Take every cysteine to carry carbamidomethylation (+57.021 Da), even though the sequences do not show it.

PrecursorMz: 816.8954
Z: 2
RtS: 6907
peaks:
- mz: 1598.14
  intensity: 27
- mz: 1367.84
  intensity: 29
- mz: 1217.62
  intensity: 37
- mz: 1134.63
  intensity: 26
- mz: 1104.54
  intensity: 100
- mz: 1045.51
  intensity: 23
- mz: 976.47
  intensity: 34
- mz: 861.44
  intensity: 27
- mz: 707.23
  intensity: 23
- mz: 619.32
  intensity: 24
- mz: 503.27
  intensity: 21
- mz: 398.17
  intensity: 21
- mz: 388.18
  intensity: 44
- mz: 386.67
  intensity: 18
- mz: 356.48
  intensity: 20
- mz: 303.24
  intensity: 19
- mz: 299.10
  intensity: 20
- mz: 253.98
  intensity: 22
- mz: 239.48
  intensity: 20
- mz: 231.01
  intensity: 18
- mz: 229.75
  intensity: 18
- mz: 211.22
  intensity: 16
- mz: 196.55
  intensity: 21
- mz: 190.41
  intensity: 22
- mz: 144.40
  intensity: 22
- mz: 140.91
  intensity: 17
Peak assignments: y10 1104.54, y11 1217.62, y8 976.47, y7 861.44, y5 619.32, b5-H2O 398.17, b4-H2O 299.10
Potential peptides: {"DGSGVIGADELPEAFR": "good"}
Precursor mass error: -1.8 ppm | Explained intensity: 38% | Bonds covered: 5 of 15 | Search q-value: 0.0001 | Organism: Sparus aurata | Residues whose order the peaks leave open: D1-V5, G7-A8, E10-L11, P12-R16

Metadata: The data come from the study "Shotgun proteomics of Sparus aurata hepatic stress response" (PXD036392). The sample under study is from Sparus aurata. Proteolytic enzyme: trypsin. Instrument | Q Exactive.